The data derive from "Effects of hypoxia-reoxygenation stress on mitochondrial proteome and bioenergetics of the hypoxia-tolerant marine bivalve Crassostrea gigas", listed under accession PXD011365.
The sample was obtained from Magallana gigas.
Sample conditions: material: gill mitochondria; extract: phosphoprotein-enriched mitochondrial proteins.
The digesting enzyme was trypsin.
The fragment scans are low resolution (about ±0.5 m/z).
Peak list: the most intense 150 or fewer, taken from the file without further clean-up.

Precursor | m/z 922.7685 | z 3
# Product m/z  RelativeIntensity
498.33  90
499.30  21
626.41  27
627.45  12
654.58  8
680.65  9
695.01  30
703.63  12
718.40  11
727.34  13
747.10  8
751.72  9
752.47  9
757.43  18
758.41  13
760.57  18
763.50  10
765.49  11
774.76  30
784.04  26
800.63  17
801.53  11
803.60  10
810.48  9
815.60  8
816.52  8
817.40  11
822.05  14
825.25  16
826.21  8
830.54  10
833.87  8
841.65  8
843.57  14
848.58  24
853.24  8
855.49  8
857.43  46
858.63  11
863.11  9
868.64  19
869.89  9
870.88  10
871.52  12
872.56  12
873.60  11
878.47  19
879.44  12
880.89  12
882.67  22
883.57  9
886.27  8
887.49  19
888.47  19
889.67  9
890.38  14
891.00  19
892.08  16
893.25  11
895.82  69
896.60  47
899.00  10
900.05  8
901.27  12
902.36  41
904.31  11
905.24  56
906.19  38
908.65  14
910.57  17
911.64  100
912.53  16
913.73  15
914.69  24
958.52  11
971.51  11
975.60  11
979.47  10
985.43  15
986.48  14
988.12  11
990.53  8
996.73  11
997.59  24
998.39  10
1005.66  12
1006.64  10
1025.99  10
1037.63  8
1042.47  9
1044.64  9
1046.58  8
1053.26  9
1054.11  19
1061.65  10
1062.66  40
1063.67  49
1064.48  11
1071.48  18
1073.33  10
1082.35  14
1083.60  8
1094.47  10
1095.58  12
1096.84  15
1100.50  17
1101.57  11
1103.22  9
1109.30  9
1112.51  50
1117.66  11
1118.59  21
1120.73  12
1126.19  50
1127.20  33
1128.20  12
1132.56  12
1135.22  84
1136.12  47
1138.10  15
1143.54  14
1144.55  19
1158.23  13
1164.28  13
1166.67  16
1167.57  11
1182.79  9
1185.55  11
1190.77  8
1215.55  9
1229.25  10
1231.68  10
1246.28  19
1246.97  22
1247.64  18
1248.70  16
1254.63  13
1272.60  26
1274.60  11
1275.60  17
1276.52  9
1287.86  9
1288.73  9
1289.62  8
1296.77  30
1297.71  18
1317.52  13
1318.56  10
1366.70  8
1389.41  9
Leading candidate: QFC(+57.02)GPARPFVMDIM(+15.99)DNNMQPLIR
Confidence: secure, 98%
PTMs: carbamidomethylation on C3 and oxidation on M14 | Monoisotopic mass: 2765.2910 Da | Precursor error: -2.6 ppm | Intensity explained: 19% | Backbone bonds with an ion: 10 of 22 | Observed mass: 2765.284 Da
Peak identities: y4 = 498.33 | y4 iso1 = 499.30 | y5 = 626.41 | y5 iso1 = 627.45 | y6 = 757.43 | b13²⁺ = 760.57 | b7 = 817.40 | y7 = 871.52 | y16²⁺ = 975.60 | y8 = 985.43 | b17²⁺ = 1005.66 | y9 = 1100.50 | y9 iso1 = 1101.57 | b19-H2O²⁺ = 1126.19 | b19²⁺ = 1135.22 | y21²⁺ = 1246.28 | y10 = 1247.64 | y10 iso1 = 1248.70 | b22²⁺ = 1296.77